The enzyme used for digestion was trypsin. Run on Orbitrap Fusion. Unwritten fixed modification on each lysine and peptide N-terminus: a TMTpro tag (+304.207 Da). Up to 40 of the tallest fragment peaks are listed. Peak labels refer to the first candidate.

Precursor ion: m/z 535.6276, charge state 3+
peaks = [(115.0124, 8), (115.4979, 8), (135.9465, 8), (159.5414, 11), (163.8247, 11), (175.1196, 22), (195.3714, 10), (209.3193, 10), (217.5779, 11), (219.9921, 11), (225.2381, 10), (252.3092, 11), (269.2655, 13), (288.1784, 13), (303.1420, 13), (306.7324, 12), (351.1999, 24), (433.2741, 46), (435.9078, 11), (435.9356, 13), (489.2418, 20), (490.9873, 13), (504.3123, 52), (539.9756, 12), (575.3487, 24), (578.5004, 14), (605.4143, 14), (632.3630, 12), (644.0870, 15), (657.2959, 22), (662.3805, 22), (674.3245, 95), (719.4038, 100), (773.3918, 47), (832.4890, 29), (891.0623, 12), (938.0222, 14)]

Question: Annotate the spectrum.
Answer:
y1: 175.1196
y4: 489.2418
y6: 674.3245
y7: 773.3918
b1: 433.2741
b2: 504.3123
b3: 575.3487
b4: 662.3805
b5: 719.4038
b6: 832.4890
y6-NH3: 657.2959

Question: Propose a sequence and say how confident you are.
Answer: QAASGLVGQENAR
Est. probability: 99%

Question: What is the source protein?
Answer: RuvB-like 1 (Ruvbl1, P60122), residues 34 to 46.

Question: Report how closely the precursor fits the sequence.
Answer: Compared with the calculated m/z (535.6274), the error amounts to +0.4 ppm.

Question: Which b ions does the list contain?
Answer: b1, b2, b3, b4, b5 and b6.

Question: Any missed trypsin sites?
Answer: The peptide contains none.